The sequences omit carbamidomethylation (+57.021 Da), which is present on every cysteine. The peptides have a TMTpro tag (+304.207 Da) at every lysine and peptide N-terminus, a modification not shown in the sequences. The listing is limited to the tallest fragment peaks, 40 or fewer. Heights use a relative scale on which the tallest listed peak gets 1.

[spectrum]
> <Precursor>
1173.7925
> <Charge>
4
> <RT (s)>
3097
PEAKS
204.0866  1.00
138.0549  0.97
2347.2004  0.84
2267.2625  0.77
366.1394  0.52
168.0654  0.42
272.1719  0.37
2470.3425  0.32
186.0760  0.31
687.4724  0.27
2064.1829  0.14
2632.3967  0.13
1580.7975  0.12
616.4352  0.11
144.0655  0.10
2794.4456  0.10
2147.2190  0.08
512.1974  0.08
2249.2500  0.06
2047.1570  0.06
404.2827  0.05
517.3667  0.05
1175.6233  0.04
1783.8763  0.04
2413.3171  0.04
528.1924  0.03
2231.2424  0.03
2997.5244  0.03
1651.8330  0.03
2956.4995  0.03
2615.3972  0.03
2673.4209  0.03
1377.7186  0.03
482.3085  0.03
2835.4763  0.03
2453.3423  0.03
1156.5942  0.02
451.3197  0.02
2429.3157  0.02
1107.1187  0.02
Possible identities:
1) VLVAPPSEEANTTK with an N-glycan of about 2628 Da, composition not settled, 90%
Labelled peaks:
- 138.05: oxonium HexNAc fragment
- 144.07: oxonium HexNAc fragment
- 168.07: oxonium HexNAc-2H2O
- 186.08: oxonium HexNAc-H2O
- 204.09: oxonium HexNAc
- 366.14: oxonium HexHexNAc
- 404.28: b_1
- 451.32: y_1
- 512.20: oxonium HexHexNAcFuc
- 517.37: b_2
- 528.19: oxonium Hex2HexNAc
- 616.44: b_3
- 687.47: b_4
- 1377.72: y_10
- 2064.18: Y0
- 2267.26: Y1
- 2413.32: Y1+Fuc
- 2470.34: Y2
- 2632.40: Y3
- 2794.45: Y4
- 2956.50: Y5

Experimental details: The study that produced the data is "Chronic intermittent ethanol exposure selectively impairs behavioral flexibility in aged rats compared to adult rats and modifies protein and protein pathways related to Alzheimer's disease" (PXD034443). This sample is of Rattus norvegicus origin. Recorded for this sample: material: hippocampus; time: aged (70 weeks old at start); tmt mix: ethanol gavage and water gavage rats; fraction: 1. Cleaved with trypsin. Analysis was carried out on Q Exactive HF.